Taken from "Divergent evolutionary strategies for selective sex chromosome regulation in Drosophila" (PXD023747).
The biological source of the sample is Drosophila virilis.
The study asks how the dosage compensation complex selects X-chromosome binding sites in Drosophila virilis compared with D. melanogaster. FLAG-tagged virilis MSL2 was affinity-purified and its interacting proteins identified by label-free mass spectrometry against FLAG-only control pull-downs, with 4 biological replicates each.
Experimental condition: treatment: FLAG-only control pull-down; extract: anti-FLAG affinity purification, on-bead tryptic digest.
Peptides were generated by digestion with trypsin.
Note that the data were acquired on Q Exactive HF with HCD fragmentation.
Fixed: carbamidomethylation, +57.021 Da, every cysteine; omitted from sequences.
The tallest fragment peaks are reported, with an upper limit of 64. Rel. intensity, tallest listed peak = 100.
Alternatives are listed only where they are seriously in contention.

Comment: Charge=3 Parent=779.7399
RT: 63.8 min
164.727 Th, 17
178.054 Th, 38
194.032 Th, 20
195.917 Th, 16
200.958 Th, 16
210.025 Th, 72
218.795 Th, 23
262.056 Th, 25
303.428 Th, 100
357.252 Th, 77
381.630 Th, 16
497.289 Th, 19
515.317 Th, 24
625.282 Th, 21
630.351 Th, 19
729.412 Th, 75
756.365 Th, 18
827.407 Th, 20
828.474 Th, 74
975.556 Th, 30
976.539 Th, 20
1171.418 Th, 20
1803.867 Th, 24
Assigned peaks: 357.252: y3, 515.317: y5, 630.351: y6, 729.412: y7, 828.474: y8, 975.556: y9, 625.282: b11^2
Peptide call: IGTFTDKQNEDLFVVDASPLK (fairly confident)
Theoretical neutral mass: 2336.1900 Da | Intensity explained: 41% | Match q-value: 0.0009 | Taxon: Drosophila virilis | Observed mass: 2336.198 Da